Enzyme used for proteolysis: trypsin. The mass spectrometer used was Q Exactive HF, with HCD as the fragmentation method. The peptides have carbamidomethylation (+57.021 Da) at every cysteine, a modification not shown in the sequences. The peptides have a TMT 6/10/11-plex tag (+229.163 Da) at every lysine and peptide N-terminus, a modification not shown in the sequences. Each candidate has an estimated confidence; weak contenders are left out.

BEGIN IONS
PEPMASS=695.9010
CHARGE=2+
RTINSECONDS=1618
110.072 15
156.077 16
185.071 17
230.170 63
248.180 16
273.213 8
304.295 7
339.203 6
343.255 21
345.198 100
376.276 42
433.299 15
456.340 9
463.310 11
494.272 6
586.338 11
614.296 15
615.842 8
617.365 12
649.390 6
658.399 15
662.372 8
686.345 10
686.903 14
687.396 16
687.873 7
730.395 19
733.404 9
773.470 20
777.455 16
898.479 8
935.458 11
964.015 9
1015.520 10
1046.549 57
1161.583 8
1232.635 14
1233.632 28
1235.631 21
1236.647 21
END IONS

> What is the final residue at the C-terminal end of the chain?
Lysine, symbol K.

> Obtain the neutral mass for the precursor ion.
Take the m/z, subtract 1.00728, multiply what remains by 2, and you get 1389.787 Da.

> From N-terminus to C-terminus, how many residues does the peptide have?
Residues: 8.

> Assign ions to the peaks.
intact tag 230.17, b1 343.26, y1 376.28, b2 456.34, b4 658.40, precursor-H2O++ 686.90, precursor-NH3++ 687.40, y4 733.40, y6 935.46, b7 1015.52

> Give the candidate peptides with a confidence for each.
LISDQNDK (high, 95%)

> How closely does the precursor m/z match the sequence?
Since the calculated m/z is 695.9007, the error works out to +0.4 ppm.

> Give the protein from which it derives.
Lamin B2 (Lmnb2, D3ZLC1), residues 287 to 294.

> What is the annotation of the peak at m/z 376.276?
It is y1 at m/z 376.276: the last residue (K), charge 1+.